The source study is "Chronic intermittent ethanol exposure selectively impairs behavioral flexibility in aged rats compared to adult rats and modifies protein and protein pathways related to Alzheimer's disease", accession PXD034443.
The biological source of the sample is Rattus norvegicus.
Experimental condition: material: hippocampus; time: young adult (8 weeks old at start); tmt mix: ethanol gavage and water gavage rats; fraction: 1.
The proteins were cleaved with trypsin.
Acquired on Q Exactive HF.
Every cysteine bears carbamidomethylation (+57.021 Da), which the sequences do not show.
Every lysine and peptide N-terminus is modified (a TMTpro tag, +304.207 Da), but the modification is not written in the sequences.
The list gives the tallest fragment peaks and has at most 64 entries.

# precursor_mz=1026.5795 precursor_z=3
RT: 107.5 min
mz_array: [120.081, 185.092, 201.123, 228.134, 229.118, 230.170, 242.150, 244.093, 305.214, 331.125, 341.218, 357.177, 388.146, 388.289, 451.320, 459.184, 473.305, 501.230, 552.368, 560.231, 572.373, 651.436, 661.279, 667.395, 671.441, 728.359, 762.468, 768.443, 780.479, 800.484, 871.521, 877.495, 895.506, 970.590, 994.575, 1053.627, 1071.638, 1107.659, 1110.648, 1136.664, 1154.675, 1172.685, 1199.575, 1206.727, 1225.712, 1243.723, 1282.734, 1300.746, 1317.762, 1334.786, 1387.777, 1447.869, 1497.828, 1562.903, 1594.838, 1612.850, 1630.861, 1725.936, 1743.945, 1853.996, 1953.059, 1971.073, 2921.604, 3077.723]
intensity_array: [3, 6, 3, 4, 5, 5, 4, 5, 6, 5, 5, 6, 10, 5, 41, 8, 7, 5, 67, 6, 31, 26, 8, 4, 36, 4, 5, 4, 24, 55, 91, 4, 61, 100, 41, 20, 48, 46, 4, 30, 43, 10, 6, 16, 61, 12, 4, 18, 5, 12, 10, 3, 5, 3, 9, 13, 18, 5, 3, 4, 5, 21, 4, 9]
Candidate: PAVVEAVTTAGSQDIQVLVDEVTK
How sure: 98%
Mods: only the fixed ones
Molecular formula: C123[13C]14H231N29[15N]4O45
Calculated monoisotopic mass: 3076.7153 Da
Explained intensity: 90%
Cleavages seen: 22 of 23
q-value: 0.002
Protein: Methionine--tRNA ligase, cytoplasmic (Mars1, D3Z941)
Protein positions: 830-853
Species: Rattus norvegicus
Observed mass: 3076.717 Da
Assigned peaks:
451.320,y1
552.368,y2
651.436,y3
780.479,y4
895.506,y5
994.575,y6
1107.659,y7
1206.727,y8
1334.786,y9
1447.869,y10
1562.903,y11
473.305,b2
572.373,b3
671.441,b4
800.484,b5
871.521,b6
970.590,b7
1071.638,b8
1172.685,b9
1243.723,b10
1300.746,b11
1387.777,b12
1630.861,b14
1743.945,b15
1971.073,b17
762.468,y4-H2O
877.495,y5-H2O
1317.762,y9-NH3
1053.627,b8-H2O
1154.675,b9-H2O
1225.712,b10-H2O
1282.734,b11-H2O
1497.828,b13-H2O
1612.850,b14-H2O
1725.936,b15-H2O
1853.996,b16-H2O
1953.059,b17-H2O
3077.723,precursor
201.123,internal VT
228.134,internal QV
229.118,internal VE
242.150,internal IQ
244.093,internal QD
331.125,internal SQD
341.218,internal IQV
357.177,internal QDI
388.146,internal GSQD
305.214,intact tag